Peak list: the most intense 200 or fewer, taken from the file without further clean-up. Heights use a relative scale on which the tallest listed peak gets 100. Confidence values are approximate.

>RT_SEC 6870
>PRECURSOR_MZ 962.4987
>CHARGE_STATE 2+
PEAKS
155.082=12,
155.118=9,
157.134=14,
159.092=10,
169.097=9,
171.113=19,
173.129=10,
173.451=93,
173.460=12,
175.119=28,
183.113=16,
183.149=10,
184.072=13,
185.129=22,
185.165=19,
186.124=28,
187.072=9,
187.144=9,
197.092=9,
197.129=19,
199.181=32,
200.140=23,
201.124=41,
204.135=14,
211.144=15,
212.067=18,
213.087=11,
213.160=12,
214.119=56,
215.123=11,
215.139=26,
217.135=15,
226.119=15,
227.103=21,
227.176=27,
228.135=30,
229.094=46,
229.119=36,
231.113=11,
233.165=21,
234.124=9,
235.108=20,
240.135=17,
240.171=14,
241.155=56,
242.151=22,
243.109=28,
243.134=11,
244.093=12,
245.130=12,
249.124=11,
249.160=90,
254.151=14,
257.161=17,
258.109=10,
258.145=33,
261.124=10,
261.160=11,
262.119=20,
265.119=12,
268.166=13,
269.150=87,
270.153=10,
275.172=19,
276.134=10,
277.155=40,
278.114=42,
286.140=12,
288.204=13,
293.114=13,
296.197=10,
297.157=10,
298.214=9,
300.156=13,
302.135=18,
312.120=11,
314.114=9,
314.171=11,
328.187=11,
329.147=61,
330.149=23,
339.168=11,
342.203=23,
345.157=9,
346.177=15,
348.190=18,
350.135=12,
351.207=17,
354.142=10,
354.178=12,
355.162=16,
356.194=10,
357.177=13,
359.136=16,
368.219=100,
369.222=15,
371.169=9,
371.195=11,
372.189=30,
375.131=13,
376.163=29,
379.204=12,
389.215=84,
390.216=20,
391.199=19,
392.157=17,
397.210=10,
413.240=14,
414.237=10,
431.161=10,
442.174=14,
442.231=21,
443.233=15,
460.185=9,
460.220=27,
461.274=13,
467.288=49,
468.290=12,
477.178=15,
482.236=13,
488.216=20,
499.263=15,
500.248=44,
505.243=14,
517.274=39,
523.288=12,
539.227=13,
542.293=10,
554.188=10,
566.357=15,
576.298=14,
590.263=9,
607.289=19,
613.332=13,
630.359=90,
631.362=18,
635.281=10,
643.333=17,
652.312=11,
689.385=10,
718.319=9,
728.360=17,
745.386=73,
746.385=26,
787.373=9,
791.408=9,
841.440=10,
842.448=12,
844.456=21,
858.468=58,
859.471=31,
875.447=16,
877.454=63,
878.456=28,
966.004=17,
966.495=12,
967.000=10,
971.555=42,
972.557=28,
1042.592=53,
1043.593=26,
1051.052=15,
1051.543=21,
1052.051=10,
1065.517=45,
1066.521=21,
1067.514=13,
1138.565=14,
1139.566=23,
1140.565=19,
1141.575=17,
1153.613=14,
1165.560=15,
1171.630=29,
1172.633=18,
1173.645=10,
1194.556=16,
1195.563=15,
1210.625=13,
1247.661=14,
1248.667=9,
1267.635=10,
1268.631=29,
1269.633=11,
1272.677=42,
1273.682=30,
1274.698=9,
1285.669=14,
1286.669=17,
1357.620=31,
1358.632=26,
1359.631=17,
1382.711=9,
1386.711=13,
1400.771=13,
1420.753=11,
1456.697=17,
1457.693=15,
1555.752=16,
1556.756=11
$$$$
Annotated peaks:
- a2, 249.160
- y2-H2O, 257.161
- y2-NH3, 258.145
- y2, 275.172
- b2, 277.155
- int(ALL), 298.214
- int(TEA), 302.135
- int(EAL), 314.171
- int(LLD), 342.203
- int(LQN), 356.194
- int(DLQ), 357.177
- int(QNQ), 371.169
- y3-NH3, 372.189
- int(NNF), 376.163
- y3, 389.215
- y3 iso1, 390.216
- b3, 391.199
- int(YNN), 392.157
- int(ALLD), 413.240
- b4-NH3, 488.216
- y4-H2O, 499.263
- y4-NH3, 500.248
- b4, 505.243
- y4, 517.274
- int(YNNF), 539.227
- y5-NH3, 613.332
- y5, 630.359
- y5 iso1, 631.362
- b5-NH3, 635.281
- b5, 652.312
- y6-NH3, 728.360
- y6, 745.386
- y6 iso1, 746.385
- y7-NH3, 841.440
- y7, 858.468
- y7 iso1, 859.471
- y8, 971.555
- y8 iso1, 972.557
- y9, 1042.592
- y9 iso1, 1043.593
- y10, 1171.630
- y10 iso1, 1172.633
- y10 iso2, 1173.645
- y11, 1272.677
- y11 iso1, 1273.682
First choice: LYNNFTEALLDLQNQK (99%)
Molecular formula: C86H134N22O28 | Calculated monoisotopic mass: 1922.9738 Da | Error: +4.7 ppm | Backbone bonds with an ion: 13 of 15 | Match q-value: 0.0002 | Protein's organism: Fusobacterium nucleatum | Measured neutral mass: 1922.983 Da | Order taken from the database: L1-Y2, Q15-K16

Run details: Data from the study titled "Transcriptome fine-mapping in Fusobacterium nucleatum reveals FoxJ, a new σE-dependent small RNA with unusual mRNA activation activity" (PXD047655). The sample was prepared from Fusobacterium nucleatum subsp. nucleatum ATCC 23726. Sample details: strain: ATCC 23726; material: cells; genome: NZ_CP028109.1. Protease: trypsin. Instrument used: Orbitrap Fusion. Fragmentation used: HCD.